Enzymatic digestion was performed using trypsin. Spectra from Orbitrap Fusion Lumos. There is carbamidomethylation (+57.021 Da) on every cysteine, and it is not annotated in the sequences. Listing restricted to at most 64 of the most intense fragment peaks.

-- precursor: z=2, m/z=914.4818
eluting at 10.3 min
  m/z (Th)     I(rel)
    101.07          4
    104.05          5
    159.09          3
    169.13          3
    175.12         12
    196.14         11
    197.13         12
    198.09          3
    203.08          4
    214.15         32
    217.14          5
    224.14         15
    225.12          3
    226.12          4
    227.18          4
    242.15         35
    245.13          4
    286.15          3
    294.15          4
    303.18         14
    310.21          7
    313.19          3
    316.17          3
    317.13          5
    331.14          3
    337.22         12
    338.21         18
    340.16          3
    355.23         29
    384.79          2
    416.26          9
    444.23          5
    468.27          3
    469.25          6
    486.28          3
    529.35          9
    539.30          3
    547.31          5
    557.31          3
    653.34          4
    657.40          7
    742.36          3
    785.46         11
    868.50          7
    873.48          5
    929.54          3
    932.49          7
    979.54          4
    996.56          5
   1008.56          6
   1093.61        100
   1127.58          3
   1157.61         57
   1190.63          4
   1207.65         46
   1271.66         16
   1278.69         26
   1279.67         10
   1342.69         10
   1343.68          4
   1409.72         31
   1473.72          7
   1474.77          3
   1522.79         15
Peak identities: [(101.07, "a1"), (104.05, "Imm-M"), (175.12, "y1"), (203.08, "internal-MA"), (214.15, "a2"), (217.14, "internal-IM-CO"), (224.14, "b2-H2O"), (225.12, "b2-NH3"), (226.12, "internal-PQ"), (227.18, "internal-LI"), (242.15, "b2"), (245.13, "internal-IM"), (286.15, "y2-NH3"), (303.18, "y2"), (316.17, "internal-IMA"), (317.13, "internal-MAN"), (337.22, "b3-H2O"), (338.21, "b3-NH3"), (340.16, "internal-NPQ"), (355.23, "b3"), (416.26, "y3"), (468.27, "b4-H2O"), (469.25, "b4-NH3"), (486.28, "b4"), (529.35, "y4"), (539.30, "b5-H2O"), (557.31, "b5"), (653.34, "b6-H2O"), (657.40, "y5"), (742.36, "internal-PQM[Oxidation]QQL"), (785.46, "y6"), (868.50, "y7-CH4SO"), (932.49, "y7"), (996.56, "y8-CH4SO"), (1093.61, "y9-CH4SO"), (1157.61, "y9"), (1207.65, "y10-CH4SO"), (1271.66, "y10"), (1278.69, "y11-CH4SO"), (1342.69, "y11"), (1409.72, "y12-CH4SO"), (1473.72, "y12")]
First choice: QLIMANPQM[Oxidation]QQLIQR
Probability correct: 99%
Not ruled out: none found
Chemical formula: C77H134N24O23S2
Monoisotopic mass: 1826.9495 Da
Precursor error: -0.3 ppm
Share of listed intensity explained: 83%
Bond coverage: 12 of 14
Order not fixed by the main ion series: Q1-L2, P7-Q8